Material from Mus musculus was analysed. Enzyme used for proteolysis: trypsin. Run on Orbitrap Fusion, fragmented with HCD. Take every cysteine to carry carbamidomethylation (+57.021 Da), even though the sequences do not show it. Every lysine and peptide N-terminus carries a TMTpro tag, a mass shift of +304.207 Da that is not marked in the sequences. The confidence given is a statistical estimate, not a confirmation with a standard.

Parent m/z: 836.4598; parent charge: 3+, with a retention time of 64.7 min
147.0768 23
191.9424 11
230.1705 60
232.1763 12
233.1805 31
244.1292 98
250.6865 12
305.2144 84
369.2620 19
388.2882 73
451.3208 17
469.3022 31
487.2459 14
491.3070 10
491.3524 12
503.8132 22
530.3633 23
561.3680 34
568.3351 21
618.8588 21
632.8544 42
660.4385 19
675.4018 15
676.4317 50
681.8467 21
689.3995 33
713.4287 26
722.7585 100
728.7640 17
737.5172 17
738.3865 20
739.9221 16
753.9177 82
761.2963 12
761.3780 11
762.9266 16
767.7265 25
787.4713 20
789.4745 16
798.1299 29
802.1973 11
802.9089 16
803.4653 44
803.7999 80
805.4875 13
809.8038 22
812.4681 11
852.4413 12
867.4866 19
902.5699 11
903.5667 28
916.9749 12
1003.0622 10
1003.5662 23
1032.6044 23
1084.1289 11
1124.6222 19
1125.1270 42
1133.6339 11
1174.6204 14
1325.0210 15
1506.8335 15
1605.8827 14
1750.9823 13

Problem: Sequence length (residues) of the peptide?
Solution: Residue count: 13.

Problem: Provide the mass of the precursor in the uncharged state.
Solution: The value is 2506.358 Da, the product of (m/z − 1.00728) and 3.

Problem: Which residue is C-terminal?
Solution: Q = glutamine.

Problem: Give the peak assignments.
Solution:
y1: 147.0768
y2: 244.1292
y3: 676.4317
y5: 903.5667
y6: 1032.6044
b1: 737.5172
b1++: 369.2620
b3++: 469.3022
b6++: 681.8467
b7++: 738.3865
b8++: 802.9089
b9++: 852.4413
y4-NH3: 787.4713
b4-H3PO4++: 503.8132
b5-H3PO4++: 568.3351
b6-H3PO4++: 632.8544
b7-H3PO4++: 689.3995
b8-H3PO4: 1506.8335
b8-H3PO4++: 753.9177
b10-H3PO4++: 867.4866
precursor-H3PO4+++: 803.7999
internal-KP: 530.3633
internal-QK: 561.3680
internal-VQK: 660.4385
internal-EVQK: 789.4745
cleaved tag: 305.2144

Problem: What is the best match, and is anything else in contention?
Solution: KAES[Phospho]EELEVQKPQ
Assignment confidence: 0.99

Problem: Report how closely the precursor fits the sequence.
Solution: Using the theoretical m/z of 836.4573, one obtains an error of +2.9 ppm.

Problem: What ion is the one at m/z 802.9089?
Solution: The ion b8++ gives the peak at m/z 802.9089; it corresponds to the first 8 residues (KAESEELE), charge 2+.

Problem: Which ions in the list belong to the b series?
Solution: b1, b3, b6, b7, b8 and b9.